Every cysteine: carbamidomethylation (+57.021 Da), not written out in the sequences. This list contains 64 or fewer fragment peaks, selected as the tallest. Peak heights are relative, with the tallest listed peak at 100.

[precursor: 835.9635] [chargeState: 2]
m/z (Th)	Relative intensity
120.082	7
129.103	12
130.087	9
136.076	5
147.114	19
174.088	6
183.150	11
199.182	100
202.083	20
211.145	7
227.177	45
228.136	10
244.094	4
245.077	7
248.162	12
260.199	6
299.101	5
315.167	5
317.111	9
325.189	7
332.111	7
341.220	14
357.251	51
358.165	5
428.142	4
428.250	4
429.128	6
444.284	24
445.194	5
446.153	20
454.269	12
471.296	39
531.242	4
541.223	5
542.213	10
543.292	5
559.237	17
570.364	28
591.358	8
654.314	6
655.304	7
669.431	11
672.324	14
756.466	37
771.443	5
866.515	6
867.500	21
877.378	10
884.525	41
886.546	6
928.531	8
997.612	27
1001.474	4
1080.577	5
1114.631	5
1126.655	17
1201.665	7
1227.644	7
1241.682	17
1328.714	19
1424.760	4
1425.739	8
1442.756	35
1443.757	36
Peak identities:
mz,ion
147.114,y1 +K
248.162,y2 +T
444.284,y4 +PV
591.358,y5 +F
928.531,y8 +SHL
1114.631,y10 +SV
1201.665,y11 +S
227.177,b2 +LL
1080.577,b10
1227.644,b11 +F
129.103,y1-H2O
130.087,y1-NH3
199.182,a2
120.082,immonium F
Suggested sequence: LLDQSSVSHLFPVTK, 99%
Elemental formula: C76H123N19O23 | Theoretical neutral mass: 1669.9039 Da | Mass error: +5.1 ppm | Share of listed intensity explained: 29% | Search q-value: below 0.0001 | Neutral mass: 1669.912 Da

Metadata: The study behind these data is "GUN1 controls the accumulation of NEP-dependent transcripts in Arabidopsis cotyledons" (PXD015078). The sample analysed here came from Arabidopsis thaliana. Sample conditions: strain: Col-0; genotype: wild type; material: seedlings (cotyledons); treatment: lincomycin; time: 6 days after sowing; extract: soluble protein fraction. The proteins were cleaved with trypsin. MS/MS acquired on Q Exactive.